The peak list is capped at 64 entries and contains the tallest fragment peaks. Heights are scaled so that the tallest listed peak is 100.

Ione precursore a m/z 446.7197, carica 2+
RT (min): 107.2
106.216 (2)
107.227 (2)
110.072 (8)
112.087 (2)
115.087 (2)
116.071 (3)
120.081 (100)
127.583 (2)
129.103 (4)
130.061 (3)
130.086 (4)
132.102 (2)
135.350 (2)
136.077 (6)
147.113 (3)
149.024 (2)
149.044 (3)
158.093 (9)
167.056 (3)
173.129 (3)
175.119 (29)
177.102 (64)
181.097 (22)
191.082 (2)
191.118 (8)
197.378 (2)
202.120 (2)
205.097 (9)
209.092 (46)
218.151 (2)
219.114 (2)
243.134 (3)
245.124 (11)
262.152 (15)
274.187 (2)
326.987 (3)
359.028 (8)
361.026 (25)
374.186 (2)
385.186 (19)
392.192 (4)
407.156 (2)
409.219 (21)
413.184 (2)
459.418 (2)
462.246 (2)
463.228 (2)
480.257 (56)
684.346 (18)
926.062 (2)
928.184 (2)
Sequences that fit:
1) [-17.0265]-QPGFAFSR, probability 0.99
PTMs: cyclisation to pyroglutamate on the N-terminus
Error: +1.1 ppm
Matched intensity: 80%
Protein's organism: Homo sapiens
Precursor neutral mass: 891.425 Da
Marked peaks:
| m/z | ion |
|---|---|
| 120.081 | imm F |
| 177.102 | internal GF-CO |
| 480.257 | y4 |
| 209.092 | b2 |
| 175.119 | y1 |
| 181.097 | a2 |
| 409.219 | y3 |
| 385.186 | a4 |
| 684.346 | y6 |
| 262.152 | y2 |
| 245.124 | y2-NH3 |
| 205.097 | internal GF |
| 158.093 | y1-NH3 |
| 191.118 | internal FA-CO |
| 392.192 | y3-NH3 |
| 413.184 | b4 |
| 112.087 | imm R-NH3 |
| 219.114 | internal FA |
| 462.246 | y4-H2O |
| 191.082 | b2-H2O |
| 463.228 | y4-NH3 |

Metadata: Sample origin: Homo sapiens. Cleavage enzyme: trypsin. MS2 fragmentation method: HCD.